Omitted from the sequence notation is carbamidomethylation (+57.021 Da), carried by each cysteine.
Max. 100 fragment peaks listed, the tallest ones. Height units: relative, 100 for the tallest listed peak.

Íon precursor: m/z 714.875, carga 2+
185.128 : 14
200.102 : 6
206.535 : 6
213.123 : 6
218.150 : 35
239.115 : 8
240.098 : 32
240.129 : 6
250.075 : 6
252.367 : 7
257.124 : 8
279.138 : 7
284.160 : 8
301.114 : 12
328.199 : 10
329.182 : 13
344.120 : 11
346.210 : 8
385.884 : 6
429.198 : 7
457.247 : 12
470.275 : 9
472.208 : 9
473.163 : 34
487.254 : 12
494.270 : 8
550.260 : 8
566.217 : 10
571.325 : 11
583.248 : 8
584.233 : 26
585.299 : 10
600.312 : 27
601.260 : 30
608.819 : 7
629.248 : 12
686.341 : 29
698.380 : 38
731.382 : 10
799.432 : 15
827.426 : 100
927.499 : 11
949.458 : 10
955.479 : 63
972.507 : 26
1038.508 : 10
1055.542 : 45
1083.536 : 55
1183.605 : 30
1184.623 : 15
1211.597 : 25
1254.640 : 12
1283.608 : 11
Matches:
1) LAEREVEQQQAK: near certain
Molecular formula: C59H101N19O22 | Matched intensity: 53% | Bonds covered: 7 of 11 | Taxon: Leishmania mexicana | Neutral mass: 1427.735 Da | Order taken from the database: L1-A2, E3-R4, E5-V6, A11-K12
Peak labels: y2 (218.150), y3 (346.210), y6 (731.382), b2 (185.128), b4 (470.275), b6 (698.380), b7 (827.426), b8 (955.479), b9 (1083.536), b10 (1211.597), y3-H2O (328.199), y3-NH3 (329.182), y4-NH3 (457.247), y5-NH3 (585.299), a7 (799.432), a9 (1055.542), a10 (1183.605), int QA (200.102), int QQ (257.124)

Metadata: Species: Leishmania mexicana MHOM/GT/2001/U1103. Sample details: strain: MHOM/GT/2001/U1103 Cas9 T7; material: flagellar skeletons (axonemes) of promastigotes; genotype: parental (Cas9 T7); extract: detergent- and salt-insoluble flagellar skeleton fraction. The enzyme used for digestion was trypsin. The fragmentation method was HCD, and the measurements were made on Q Exactive.